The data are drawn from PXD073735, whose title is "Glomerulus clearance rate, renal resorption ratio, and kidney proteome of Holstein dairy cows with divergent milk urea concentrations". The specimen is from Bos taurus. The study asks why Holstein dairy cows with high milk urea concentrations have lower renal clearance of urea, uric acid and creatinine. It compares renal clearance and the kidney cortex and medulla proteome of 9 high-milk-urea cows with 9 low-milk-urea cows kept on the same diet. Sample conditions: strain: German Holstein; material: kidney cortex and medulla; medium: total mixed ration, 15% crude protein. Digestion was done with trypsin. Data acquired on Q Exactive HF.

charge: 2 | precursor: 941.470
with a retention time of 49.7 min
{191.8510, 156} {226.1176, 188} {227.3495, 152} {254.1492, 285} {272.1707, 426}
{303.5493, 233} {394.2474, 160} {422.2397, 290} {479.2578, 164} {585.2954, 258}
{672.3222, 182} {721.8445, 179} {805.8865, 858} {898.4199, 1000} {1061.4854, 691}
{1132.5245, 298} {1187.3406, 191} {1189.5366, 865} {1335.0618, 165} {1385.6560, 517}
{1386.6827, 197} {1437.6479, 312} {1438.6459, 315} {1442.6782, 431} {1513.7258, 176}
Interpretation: ASLPAGPVGAYPESPSEPR, probability 0.99
PTMs: none
Formula: C83H128N22O28
Theoretical neutral mass: 1880.9268 Da
Bonds covered: 11 of 18
From protein: Paralemmin 3 (PALM3, A0A3Q1LZW1)
Location: 157-175
Order not fixed by the main ion series: A1-L3, P7-V8, P12-E13, P15-E17, P18-R19
Annotation:
internal-PAG	226.1176
b3-H2O	254.1492
y2	272.1707
b5-H2O	422.2397
b6-H2O	479.2578
y5	585.2954
y6	672.3222
y14++	721.8445
y16++	805.8865
y8	898.4199
y9	1061.4854
y10	1132.5245
y11	1189.5366
y13	1385.6560
y14	1442.6782
y15	1513.7258